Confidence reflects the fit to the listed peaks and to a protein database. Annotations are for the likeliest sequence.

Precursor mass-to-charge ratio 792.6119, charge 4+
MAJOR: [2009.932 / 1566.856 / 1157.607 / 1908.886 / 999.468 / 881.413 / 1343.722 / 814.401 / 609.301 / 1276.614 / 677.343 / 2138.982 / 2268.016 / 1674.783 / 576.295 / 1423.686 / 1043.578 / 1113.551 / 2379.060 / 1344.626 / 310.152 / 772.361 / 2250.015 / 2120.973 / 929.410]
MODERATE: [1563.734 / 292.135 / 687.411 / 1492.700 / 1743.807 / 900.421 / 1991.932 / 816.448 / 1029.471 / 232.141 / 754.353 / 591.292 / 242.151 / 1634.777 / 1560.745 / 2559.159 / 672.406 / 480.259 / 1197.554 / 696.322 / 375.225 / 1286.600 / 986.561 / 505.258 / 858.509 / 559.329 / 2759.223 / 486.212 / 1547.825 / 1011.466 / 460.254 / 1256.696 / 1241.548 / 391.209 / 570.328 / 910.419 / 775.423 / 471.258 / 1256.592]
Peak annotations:
- y4, 505.26
- y5, 576.30
- y6, 677.34
- y7, 814.40
- y10, 1113.55
- y11, 1276.61
- y12, 1423.69
- y13, 1560.75
- y15, 1674.78
- y16 2+, 881.41
- y17, 1908.89
- y18, 2009.93
- y19, 2138.98
- y20, 2268.02
- y22, 2559.16
- y24, 2759.22
- b3, 310.15
- b5, 480.26
- b6, 609.30
- b7, 772.36
- b8, 900.42
- b9, 1029.47
- y16-H2O, 1743.81
- y18-H2O, 1991.93
- y19-H2O, 2120.97
- y20-H2O, 2250.02
- y21-NH3, 2379.06
- b4-H2O, 391.21
- b6-H2O, 591.29
- b7-H2O, 754.35
- b9-H2O, 1011.47
- b11-H2O, 1241.55
- internal AAV, 242.15
Peptide call: AHTVAEYQEETFSGGHFYLADHTAAVC[Carbamidomethyl]R
Match confidence: good
Lower-ranked matches: HATVAEYQEETFSGGHFYLADHTAAVC[Carbamidomethyl]R (speculative)
Two adjacent residues could be the other way round.
Formula: C139H199N39O45S | Theoretical neutral mass: 3166.4203 Da | Bond coverage: 19 of 27 | Order taken from the database: A1-T3, L19-D21, A25-R28

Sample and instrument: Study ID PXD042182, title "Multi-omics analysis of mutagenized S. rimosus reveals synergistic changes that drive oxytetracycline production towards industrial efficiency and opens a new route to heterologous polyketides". Taxonomy: Streptomyces rimosus subsp. rimosus. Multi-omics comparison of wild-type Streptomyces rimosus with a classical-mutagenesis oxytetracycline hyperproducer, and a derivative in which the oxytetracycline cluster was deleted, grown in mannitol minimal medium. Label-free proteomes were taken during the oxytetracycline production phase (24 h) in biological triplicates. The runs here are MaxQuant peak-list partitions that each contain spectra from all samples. The sample: material: cells. Digestion of the proteins employed trypsin. Instrument: Q Exactive HF. The peak lists were processed by MaxQuant, which moves fragments of known charge to their 1+ m/z.